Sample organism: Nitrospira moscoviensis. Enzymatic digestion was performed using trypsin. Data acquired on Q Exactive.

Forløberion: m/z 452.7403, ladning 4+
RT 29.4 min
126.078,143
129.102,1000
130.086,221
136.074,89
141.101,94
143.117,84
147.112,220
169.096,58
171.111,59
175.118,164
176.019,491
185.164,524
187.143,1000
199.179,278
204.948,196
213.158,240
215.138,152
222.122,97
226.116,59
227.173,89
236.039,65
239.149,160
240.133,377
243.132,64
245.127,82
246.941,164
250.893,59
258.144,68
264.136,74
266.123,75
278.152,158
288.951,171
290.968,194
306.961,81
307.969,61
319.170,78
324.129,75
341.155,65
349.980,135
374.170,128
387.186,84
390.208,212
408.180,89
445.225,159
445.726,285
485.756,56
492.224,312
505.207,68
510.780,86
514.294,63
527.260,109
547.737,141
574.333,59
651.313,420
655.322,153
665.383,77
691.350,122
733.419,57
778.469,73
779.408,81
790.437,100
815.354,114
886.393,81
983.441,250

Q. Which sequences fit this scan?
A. IVLIEKEPAC[Carbamidomethyl]GAHASGR
Est. probability: 99%
Also possible: none

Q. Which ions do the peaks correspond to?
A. 175.118 -> y1, 319.170 -> y3, 390.208 -> y4, 527.260 -> y5, 264.136 -> y5++, 655.322 -> y7, 815.354 -> y8, 408.180 -> y8++, 886.393 -> y9, 983.441 -> y10, 492.224 -> y10++, 213.158 -> b2, 547.737 -> y11-H2O++, 185.164 -> a2, 266.123 -> GAH internal, 387.186 -> EKE internal

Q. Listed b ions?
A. b2.